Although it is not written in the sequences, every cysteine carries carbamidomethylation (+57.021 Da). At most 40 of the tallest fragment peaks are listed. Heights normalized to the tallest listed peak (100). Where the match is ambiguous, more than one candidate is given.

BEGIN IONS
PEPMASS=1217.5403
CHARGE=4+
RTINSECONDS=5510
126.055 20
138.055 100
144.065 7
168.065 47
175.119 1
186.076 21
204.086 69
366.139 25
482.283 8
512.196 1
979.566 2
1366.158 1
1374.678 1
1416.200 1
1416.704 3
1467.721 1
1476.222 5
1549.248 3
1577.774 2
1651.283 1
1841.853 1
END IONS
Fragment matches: no assignments
Proposed peptide: unknown
Precursor neutral mass: 4866.132 Da

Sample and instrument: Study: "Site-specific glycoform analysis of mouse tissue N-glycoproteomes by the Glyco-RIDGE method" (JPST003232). Derived from Mus musculus. The protein sample was treated with trypsin for digestion. MS instrument: LTQ Orbitrap Velos.